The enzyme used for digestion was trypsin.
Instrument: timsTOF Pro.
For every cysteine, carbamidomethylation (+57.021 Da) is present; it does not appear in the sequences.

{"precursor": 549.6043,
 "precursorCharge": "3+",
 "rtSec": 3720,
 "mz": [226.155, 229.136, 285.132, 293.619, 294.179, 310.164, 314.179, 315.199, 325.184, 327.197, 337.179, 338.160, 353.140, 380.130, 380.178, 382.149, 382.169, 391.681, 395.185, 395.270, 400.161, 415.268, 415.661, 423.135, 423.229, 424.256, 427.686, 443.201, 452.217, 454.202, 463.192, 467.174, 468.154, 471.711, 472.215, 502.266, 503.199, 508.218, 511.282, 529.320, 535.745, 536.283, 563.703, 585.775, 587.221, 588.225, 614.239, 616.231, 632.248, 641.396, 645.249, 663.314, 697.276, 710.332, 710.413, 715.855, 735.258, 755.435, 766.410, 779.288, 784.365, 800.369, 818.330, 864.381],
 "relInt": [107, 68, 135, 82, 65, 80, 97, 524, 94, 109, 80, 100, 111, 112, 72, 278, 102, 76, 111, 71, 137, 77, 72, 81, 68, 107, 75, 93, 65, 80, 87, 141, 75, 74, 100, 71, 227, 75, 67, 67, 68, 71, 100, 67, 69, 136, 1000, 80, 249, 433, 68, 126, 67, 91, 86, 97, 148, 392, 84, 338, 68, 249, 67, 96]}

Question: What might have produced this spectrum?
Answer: HFDMTM(ox)INLNVPAK
Match probability: 0.99
Alternatives: none in contention

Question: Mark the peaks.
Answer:
614.239  b5-H2O
315.199  y3
641.396  y6
755.435  y7
779.288  b6
382.149  b3-H2O
632.248  b5
400.161  b3
285.132  b2
380.130  internal-MTM(ox)
424.256  internal-LNVP
511.282  y5-NH3

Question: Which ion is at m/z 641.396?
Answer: m/z 641.396 is assigned as y6, that is, the last 6 residues (LNVPAK), charge 1+.

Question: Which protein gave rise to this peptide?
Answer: DBH-like monooxygenase protein 2 homolog (LOC113120504, A0A6P6RLI1, Carassius auratus), residues 191 to 204.